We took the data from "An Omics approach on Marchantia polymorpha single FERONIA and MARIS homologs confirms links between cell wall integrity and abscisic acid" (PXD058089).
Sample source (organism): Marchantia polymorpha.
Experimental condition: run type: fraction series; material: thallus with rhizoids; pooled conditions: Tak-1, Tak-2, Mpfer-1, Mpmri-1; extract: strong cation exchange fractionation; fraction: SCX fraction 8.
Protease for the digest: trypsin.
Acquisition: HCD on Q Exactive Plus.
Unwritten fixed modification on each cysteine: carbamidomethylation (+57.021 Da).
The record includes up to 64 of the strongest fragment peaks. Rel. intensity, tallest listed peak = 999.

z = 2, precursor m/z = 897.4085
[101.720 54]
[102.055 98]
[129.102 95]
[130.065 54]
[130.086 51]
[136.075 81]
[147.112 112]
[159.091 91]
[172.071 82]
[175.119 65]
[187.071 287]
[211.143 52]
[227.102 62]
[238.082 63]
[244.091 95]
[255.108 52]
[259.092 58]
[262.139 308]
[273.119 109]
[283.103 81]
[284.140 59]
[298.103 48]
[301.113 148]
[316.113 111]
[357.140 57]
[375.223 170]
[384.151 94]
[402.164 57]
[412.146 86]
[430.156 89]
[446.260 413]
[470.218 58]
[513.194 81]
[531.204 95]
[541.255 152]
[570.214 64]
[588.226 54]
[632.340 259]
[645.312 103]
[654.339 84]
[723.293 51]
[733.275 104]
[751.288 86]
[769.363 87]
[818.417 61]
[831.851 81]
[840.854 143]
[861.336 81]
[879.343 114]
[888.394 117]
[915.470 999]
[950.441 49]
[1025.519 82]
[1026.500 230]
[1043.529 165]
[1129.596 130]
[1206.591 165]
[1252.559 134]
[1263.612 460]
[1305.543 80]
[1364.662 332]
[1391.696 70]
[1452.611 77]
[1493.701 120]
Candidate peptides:
1. GGGEETGYQPWWAIDK | 0.99
Molecular formula: C82H112N20O26 | Explained intensity: 83% | Bonds covered: 13 of 15 | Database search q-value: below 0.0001 | From protein: Succinate dehydrogenase subunit 6, mitochondrial (AXG93_868s1560, A0A176VL72) | Position in protein: 2-17 | Measured neutral mass: 1792.802 Da | Order not shown by the fragments: none
Fragment ions: 915.47 (y7); 1263.61 (y10); 446.26 (y4); 1364.66 (y11); 262.14 (y2); 187.07 (internal GE); 632.34 (y5); 1026.50 (y8-NH3); 375.22 (y3); 1206.59 (y9); 1043.53 (y8); 541.26 (internal PWWA); 301.11 (b4); 1493.70 (y12); 888.39 (precursor-H2O^2); 879.34 (b9); 147.11 (y1); 316.11 (internal GEE); 273.12 (a4); 733.28 (b8-H2O); 102.06 (immonium E); 244.09 (internal GGE); 531.20 (b6); 129.10 (y1-H2O); 159.09 (immonium W); 430.16 (b5); 769.36 (internal PWWAID); 751.29 (b8); 412.15 (b5-H2O); 654.34 (internal PWWAI); 172.07 (b3); 1025.52 (y8-H2O); 136.08 (immonium Y); 513.19 (b6-H2O); 283.10 (b4-H2O); 861.34 (b9-H2O); 570.21 (b7-H2O); 818.42 (y6); 284.14 (internal PW); 259.09 (internal EE); 470.22 (internal PWW); 402.16 (a5); 588.23 (b7); 723.29 (a8); 130.09 (y1-NH3); 298.10 (internal GEE-H2O)